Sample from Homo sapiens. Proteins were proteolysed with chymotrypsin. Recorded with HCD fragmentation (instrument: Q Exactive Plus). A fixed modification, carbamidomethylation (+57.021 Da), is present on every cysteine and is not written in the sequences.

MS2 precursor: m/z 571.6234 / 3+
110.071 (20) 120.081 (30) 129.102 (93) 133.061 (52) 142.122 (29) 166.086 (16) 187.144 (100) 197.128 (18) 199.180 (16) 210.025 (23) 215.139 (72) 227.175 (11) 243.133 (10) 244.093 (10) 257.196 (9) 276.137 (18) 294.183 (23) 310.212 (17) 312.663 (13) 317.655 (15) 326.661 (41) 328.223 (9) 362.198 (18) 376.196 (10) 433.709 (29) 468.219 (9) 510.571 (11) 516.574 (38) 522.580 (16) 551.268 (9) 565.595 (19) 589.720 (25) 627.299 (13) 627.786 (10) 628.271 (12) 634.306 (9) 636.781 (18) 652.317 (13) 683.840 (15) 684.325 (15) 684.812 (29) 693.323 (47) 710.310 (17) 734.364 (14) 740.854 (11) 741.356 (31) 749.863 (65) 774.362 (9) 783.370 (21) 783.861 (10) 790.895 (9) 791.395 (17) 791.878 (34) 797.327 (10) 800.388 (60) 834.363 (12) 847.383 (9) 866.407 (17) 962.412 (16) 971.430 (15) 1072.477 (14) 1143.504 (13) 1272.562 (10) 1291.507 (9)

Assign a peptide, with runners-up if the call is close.
  ITILEATHRNQSSEN	confident, 99%

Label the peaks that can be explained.
immonium H 110.071, y1 133.061, a2 187.144, b2-H2O 197.128, int IL-CO 199.180, b2 215.139, int IL 227.175, int LE 243.133, y2-H2O 244.093, b3-H2O 310.212, b3 328.223, y11-NH3^2 628.271, y11^2 636.781, y12-H2O^2 684.325, y12-NH3^2 684.812, y12^2 693.323, y13-H2O^2 740.854, y13-NH3^2 741.356, y13^2 749.863, b14^2 790.895, b14^2 13C 791.395, y14-NH3^2 791.878, y14^2 800.388, y7 834.363, y8 971.430, y9 1072.477, y10 1143.504, y11 1272.562

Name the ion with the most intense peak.
Ion: a2. m/z: 187.144. Corresponds to the first 2 residues (IT), charge 1+, minus CO.

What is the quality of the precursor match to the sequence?
Referenced to the computed m/z of 571.6236, the error is -0.3 ppm.